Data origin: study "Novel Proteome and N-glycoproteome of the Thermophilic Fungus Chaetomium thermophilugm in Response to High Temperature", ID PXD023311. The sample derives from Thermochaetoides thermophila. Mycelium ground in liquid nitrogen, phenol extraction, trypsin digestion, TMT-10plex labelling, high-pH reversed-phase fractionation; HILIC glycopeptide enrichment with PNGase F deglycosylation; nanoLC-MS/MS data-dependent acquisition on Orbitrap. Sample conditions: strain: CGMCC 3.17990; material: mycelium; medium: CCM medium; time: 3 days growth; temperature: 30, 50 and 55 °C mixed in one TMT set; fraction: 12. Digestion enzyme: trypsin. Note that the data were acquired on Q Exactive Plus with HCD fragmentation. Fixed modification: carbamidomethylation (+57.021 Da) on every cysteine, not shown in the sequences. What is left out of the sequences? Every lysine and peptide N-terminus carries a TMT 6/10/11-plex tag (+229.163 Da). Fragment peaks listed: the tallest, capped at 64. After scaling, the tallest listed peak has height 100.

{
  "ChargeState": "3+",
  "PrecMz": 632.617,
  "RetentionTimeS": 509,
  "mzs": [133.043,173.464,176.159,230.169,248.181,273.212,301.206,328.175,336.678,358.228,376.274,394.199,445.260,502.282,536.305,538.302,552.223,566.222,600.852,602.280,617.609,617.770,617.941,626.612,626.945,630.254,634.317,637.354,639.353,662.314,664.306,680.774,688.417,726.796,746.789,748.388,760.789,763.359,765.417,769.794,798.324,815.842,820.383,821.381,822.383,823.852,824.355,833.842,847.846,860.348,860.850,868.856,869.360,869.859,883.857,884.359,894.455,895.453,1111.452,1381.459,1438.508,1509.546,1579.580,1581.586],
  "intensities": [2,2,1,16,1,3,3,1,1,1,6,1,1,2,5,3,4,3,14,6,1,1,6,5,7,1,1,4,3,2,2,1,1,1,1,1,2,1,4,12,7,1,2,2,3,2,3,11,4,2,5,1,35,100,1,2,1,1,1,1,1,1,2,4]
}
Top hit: AGSGCTGCEQTCK + a sodium ion in place of a proton (+21.982 Da) (site open) - fairly high
Protein match: lytic cellulose monooxygenase (C4-dehydrogenating) (CTHT_0022130, G0S408); Residues: 248-260
Identified fragments:
y1: 376.274
y2: 536.305
y3: 637.354
y4: 765.417
y8(2+): 617.770
y12(2+): 798.324
b1: 301.206
b2: 358.228
b3: 445.260
b4: 502.282
b5: 662.314
b6: 763.359
b7: 820.383
y4-17: 748.388
a1: 273.212
a5: 634.317
precursor-18(3+): 626.612
precursor-17(3+): 626.945
C(cam) immonium: 133.043
cleaved tag: 230.169